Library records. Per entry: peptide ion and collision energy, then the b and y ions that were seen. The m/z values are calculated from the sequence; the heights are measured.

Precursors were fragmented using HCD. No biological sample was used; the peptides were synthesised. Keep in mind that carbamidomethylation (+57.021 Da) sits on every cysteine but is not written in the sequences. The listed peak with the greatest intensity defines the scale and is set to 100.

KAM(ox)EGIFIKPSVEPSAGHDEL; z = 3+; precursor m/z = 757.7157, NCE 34
132.10	14	y1
200.14	13	b2
347.17	6	b3
476.22	9	b4
513.23	32	y4
533.24	12	b5
570.25	22	y5
619.29	19	y12 2+
641.29	18	y6
646.32	53	b6
683.34	13	y13 2+
728.32	14	y7
793.39	57	b7
825.37	100	y8
906.48	48	b8
954.42	15	y9
1034.57	13	b9
1053.48	11	y10
1140.52	16	y11
1237.57	31	y12

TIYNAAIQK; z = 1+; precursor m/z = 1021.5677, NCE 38
215.14	99	b2
275.17	73	y2
388.26	41	y3
459.29	47	y4
563.28	100	b5

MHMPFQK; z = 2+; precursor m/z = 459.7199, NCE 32
147.11	14	y1
269.11	100	b2
275.17	13	y2
322.64	1	b5 2+
386.67	1	b6 2+
394.20	32	y6 2+
400.15	44	b3
422.24	9	y3
497.20	1	b4
519.29	44	y4
644.27	5	b5
650.33	32	y5
772.33	1	b6
787.39	6	y6

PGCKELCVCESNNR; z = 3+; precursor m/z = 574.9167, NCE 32
155.08	6	b2
175.12	5	y1
286.63	2	b5 2+
289.16	3	y2
315.11	8	b3
343.17	5	b6 2+
390.16	9	y6 2+
403.20	7	y3
423.19	17	b7 2+
439.69	1	y7 2+
443.21	7	b4
472.72	6	b8 2+
490.24	46	y4
519.71	2	y8 2+
552.74	1	b9 2+
572.25	8	b5
617.26	1	b10 2+
619.28	49	y5
685.33	10	b6
704.82	6	y11 2+
779.31	100	y6
784.83	5	y12 2+
813.35	19	y13 2+
845.36	13	b7
878.38	29	y7
944.43	8	b8
1038.41	12	y8
1104.46	1	b9
1151.49	7	y9
1280.54	5	y10
1408.63	1	y11

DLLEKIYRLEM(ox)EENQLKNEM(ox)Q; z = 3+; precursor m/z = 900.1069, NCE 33
147.08	43	y1
229.12	100	b2
294.11	38	y2
342.20	39	b3
423.15	5	y3
471.24	15	b4
516.30	9	b8 2+
537.20	10	y4
572.84	2	b9 2+
575.26	1	y9 2+
599.34	4	b5
637.36	7	b10 2+
665.29	21	y5
710.88	3	b11 2+
712.42	12	b6
775.40	9	b12 2+
778.38	12	y6
839.92	8	b13 2+
875.49	3	b7
896.94	11	b14 2+
906.43	6	y7
912.42	3	y14 2+
960.97	11	b15 2+
993.95	7	y15 2+
1017.51	7	b16 2+
1020.48	4	y8
1031.59	2	b8
1050.49	13	y16 2+
1081.56	4	b17 2+
1114.54	6	y17 2+
1138.58	7	b18 2+
1179.06	6	y18 2+
1203.10	2	b19 2+
1235.60	2	y19 2+
1273.72	4	b10

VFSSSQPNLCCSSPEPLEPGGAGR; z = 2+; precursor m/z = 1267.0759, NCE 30
175.12	2	y1
232.14	5	y2
247.14	6	b2
303.18	2	y3
334.18	4	b3
360.20	3	y4
417.22	3	y5
421.21	1	b4
508.24	1	b5
514.27	100	y6
627.31	1	y13 2+
636.30	5	b6
643.32	12	y7
733.35	1	b7
756.40	1	y8
847.39	1	b8
853.45	32	y9
949.43	6	y18 2+
960.48	3	b9
982.50	1	y10
1013.46	1	y19 2+
1079.55	22	y11
1120.51	1	b10
1166.58	6	y12
1253.61	5	y13
1280.54	1	b11
1367.57	1	b12
1413.64	6	y14
1454.60	1	b13
1573.67	8	y15
1680.70	1	b15
1686.76	2	y16
1800.80	1	y17
1897.85	11	y18

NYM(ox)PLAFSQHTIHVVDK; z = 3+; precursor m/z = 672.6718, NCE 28
147.11	2	y1
262.14	5	y2
278.11	14	b2
361.21	5	y3
425.15	17	b3
460.28	2	y4
474.77	1	y8 2+
582.31	3	y10 2+
597.34	5	y5
655.85	5	y11 2+
691.36	10	y12 2+
710.42	1	y6
747.91	5	y13 2+
796.43	100	y14 2+
811.47	3	y7
869.95	23	y15 2+
948.53	4	y8
1163.62	4	y10
1310.69	2	y11
1381.72	2	y12

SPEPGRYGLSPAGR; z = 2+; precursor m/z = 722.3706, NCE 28
175.12	7	y1
185.09	4	b2
314.13	6	b3
400.23	4	y4
487.26	2	y5
565.81	100	y11 2+
624.31	3	b6
630.33	21	y12 2+
657.37	4	y7
678.85	2	y13 2+
820.43	5	y8
1044.51	5	b10
1269.62	5	b13

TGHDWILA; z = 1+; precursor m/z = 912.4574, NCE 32
296.14	38	b3
411.16	100	b4
597.24	97	b5
710.33	61	b6
823.41	11	b7

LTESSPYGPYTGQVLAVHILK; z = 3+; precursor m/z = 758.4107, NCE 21
147.11	4	y1
187.14	11	y3 2+
215.14	20	b2
260.20	2	y2
344.18	4	b3
431.21	7	b4
510.34	4	y4
518.25	10	b5
680.45	4	y6
719.92	5	y13 2+
748.44	11	y14 2+
778.36	2	b7
793.53	7	y7
829.97	4	y15 2+
878.49	100	y16 2+
892.60	3	y8
922.01	22	y17 2+
932.44	2	b9
965.53	27	y18 2+
1030.05	31	y19 2+
1080.57	6	y20 2+
1095.50	2	b10